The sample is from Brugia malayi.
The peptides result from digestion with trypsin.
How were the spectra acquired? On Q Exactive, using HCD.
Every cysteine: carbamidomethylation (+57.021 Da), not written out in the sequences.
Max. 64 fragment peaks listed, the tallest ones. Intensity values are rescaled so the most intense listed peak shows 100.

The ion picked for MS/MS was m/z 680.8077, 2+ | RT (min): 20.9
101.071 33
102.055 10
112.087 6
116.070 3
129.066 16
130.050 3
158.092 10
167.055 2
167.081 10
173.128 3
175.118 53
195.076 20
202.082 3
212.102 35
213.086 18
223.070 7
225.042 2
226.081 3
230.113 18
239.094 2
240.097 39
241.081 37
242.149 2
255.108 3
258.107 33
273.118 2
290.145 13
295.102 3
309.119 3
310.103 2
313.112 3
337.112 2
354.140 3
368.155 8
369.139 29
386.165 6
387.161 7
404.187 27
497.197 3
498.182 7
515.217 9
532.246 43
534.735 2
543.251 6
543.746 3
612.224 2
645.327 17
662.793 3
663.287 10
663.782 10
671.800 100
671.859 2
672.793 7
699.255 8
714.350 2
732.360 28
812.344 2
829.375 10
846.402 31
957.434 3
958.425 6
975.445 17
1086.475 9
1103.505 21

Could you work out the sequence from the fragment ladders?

The 2+ precursor ion, m/z 680.8077, has neutral mass 1359.601 Da.

y series, reading in from the C-terminus, initial value water plus a proton (19.018):
y1 175.118: +156.100 = R
y2 290.145: +115.027 = D
y3 404.187: +114.042 = N
y4 532.246: +128.059 = Q
y5 645.327: +113.081 = L/I
y6 732.360: +87.033 = S
y7 846.402: +114.042 = N
y8 975.445: +129.043 = E
y9 1103.505: +128.060 = Q
Last y ion to whole peptide (MH+): 257.10 = a gap, perhaps A + W, or C(+57.02) + P, or E + Q

The b-ion series, read from the N-terminus, with a start of 1.007 (one proton):
b2 258.107: +257.100 = a gap, perhaps A + W, or C(+57.02) + P, or E + Q
b3 386.165: +128.058 = Q

These singly charged ions give only part of the sequence: [257.100 Da]QENSLQNDR. Any L could be I.

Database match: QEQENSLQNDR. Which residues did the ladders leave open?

257.100: QE, 257.101 by calculation
The whole peptide comes to 1359.601 Da, against 1359.601 measured.

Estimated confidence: 99%
Ions assigned: 101.07 = a1; 102.06 = Imm-E; 112.09 = Imm-R-17; 158.09 = y1-17; 175.12 = y1; 202.08 = int NS; 230.11 = a2; 240.10 = b2-18; 241.08 = b2-17; 242.15 = int LQ; 258.11 = b2; 273.12 = y2-17; 290.15 = y2; 368.16 = b3-18; 369.14 = b3-17; 386.17 = b3; 387.16 = y3-17; 404.19 = y3; 497.20 = b4-18; 498.18 = b4-17; 532.25 = y4; 543.25 = y9-18^2+; 543.75 = y9-17^2+; 612.22 = b5-17; 645.33 = y5; 671.80 = precursor-18^2+; 699.26 = b6-17; 714.35 = y6-18; 732.36 = y6; 812.34 = b7-17; 846.40 = y7; 958.43 = y8-17; 975.45 = y8; 1086.48 = y9-17; 1103.51 = y9